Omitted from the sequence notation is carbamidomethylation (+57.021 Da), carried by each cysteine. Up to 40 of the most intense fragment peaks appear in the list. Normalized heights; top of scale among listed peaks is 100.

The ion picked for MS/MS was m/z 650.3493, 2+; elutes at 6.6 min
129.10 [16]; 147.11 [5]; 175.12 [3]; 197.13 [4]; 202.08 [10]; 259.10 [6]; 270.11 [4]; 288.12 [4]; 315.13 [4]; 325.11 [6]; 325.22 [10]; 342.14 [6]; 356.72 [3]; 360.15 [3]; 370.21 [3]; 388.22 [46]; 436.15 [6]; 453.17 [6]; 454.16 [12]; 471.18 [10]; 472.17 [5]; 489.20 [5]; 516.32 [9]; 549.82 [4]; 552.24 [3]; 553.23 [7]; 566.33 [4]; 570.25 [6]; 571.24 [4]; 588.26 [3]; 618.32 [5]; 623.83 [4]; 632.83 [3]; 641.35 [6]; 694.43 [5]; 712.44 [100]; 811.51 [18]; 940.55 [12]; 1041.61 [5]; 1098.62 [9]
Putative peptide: SNGTEVPVKPGSK, almost certain
Mods: none | Mass error: +0.8 ppm | Explained intensity: 85% | Cleavages seen: 8 of 12 | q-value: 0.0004 | Peptide ends: one end was not made by the enzyme | Stretches of unproven order: S1-N2, P7-V8, P10-S12
Ion assignments:
  129.10 y1-H2O+
  147.11 y1+
  197.13 internal-VP
  202.08 b2+
  259.10 b3+
  270.11 internal-GTE-H2O
  288.12 internal-GTE
  325.22 internal-PVK
  342.14 b4-H2O+
  356.72 y7++
  360.15 b4+
  370.21 y4-H2O+
  388.22 y4+
  471.18 b5-H2O+
  472.17 b5-NH3+
  489.20 b5+
  516.32 y5+
  549.82 y11++
  566.33 internal-PVKPGS
  570.25 b6-H2O+
  571.24 b6-NH3+
  588.26 b6+
  641.35 precursor-H2O++
  694.43 y7-H2O+
  712.44 y7+
  811.51 y8+
  940.55 y9+
  1041.61 y10+
  1098.62 y11+

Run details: Cleavage enzyme: trypsin. Peptide fragmentation: HCD.